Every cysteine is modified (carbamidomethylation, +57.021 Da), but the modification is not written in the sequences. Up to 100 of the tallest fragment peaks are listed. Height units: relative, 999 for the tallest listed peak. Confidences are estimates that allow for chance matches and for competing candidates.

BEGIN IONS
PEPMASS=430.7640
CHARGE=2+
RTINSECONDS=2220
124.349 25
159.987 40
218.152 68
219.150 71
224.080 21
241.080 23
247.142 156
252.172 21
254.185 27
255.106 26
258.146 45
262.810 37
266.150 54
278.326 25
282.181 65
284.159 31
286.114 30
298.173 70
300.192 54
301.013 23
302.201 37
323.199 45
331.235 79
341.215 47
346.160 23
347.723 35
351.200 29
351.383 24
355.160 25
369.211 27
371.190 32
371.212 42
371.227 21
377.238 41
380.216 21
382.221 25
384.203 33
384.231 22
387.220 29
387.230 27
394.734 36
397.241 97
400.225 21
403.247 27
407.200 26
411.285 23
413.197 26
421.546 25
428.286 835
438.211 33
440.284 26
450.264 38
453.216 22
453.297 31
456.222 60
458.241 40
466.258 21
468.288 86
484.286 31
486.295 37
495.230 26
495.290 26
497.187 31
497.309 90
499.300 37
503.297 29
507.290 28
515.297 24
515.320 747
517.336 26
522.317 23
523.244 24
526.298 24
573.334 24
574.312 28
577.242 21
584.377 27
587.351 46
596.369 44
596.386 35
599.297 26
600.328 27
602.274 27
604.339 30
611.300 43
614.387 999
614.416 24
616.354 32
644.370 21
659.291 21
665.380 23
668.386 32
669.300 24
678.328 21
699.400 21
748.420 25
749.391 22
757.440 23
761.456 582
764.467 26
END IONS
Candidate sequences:
* VFVSPLAK, probability 99%
PTMs: none; Matched intensity: 61%; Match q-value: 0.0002; Protein: Dihydrolipoyllysine-residue acetyltransferase component of pyruvate dehydrogenase complex, mitochondrial (DLAT, P10515); Location: 355-362; Taxon: Homo sapiens; Measured neutral mass: 859.513 Da; Order not fixed by the main ion series: A7-K8
Identified fragments: 218.15 y2; 331.24 y3; 428.29 y4; 515.32 y5; 614.39 y6; 761.46 y7; 247.14 b2; 497.31 y5-18; 596.37 y6-18; 219.15 a2; 266.15 VSP-18 internal; 282.18 PLA internal; 284.16 VSP internal; 298.17 SPL internal; 369.21 SPLA internal; 397.24 VSPL internal

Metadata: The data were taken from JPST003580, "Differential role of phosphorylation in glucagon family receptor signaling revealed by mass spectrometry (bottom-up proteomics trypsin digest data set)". The specimen is from Homo sapiens. The study asks which C-terminal tail residues of glucagon-family class B1 GPCRs (GCGR, GIPR, GLP-1R) become phosphorylated after agonist stimulation. In this bottom-up dataset, HEK293-derived cells transiently expressing FLAG-tagged GCGR or GIPR were stimulated for 10 min with 1 µM native peptide agonist or DMSO vehicle. In a further GCGR experiment, cells were treated with a biotinylated agonist or antagonist and the receptor was enriched on streptavidin. Receptors were immunoprecipitated or enriched and digested with trypsin for phosphopeptide quantification. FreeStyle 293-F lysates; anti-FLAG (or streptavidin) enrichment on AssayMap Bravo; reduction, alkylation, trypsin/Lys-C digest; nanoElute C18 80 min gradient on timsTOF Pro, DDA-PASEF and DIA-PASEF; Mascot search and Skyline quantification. Sample conditions: strain: FreeStyle 293-F; material: cells; treatment: glucagon (1-29); dose: 1 µM; time: 10 min. Digest: trypsin.